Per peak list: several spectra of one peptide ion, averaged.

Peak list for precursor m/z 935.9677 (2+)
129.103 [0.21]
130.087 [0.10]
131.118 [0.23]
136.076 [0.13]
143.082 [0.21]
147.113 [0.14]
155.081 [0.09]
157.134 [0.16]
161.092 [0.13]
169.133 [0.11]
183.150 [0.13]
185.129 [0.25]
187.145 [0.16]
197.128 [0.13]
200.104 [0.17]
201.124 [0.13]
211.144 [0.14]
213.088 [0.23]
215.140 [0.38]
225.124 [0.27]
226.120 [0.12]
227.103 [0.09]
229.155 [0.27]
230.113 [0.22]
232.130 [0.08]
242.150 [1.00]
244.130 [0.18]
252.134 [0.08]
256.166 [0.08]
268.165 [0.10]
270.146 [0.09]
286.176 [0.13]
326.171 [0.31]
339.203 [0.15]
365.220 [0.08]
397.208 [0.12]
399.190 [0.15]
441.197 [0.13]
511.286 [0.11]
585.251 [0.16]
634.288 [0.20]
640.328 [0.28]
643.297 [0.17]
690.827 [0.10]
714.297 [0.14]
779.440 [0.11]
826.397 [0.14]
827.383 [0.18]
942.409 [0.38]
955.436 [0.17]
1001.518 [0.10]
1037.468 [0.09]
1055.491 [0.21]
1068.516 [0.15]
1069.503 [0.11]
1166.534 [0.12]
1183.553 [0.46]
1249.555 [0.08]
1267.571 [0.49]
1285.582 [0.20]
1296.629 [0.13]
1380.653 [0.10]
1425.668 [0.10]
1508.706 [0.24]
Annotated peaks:
y2 +AA 161.092
y3 +A 232.130
b2 +IQ 242.150
b3 +P 339.203
b5 +TA 511.286
b6 +E 640.328
b8 +GE 826.397
b9 +E 955.436
b10 +L 1068.516
b11 +D 1183.553
b12 +L 1296.629
b13 +E 1425.668
y2-H2O 143.082
b2-NH3 225.124
b11-NH3 1166.534
b14-H2O 1508.706
internal-PTA-H2O 252.134
internal-LAA 256.166
internal-TLA-H2O 268.165
internal-PTA 270.146
internal-TLA 286.176
internal-PTAE 399.190
internal-PTAEGE 585.251
b10 isotope 1069.503
First choice: IQPTAEGEELDLETLAAA, confident
Protein: ATP-dependent RNA helicase DeaD (deaD, P0A9P6)
Protein positions: 410-427
Order taken from the database: I1-Q2, T4-A5, G7-E8, T14-L15

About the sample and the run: Taxonomy: Escherichia coli. Frag. method: HCD.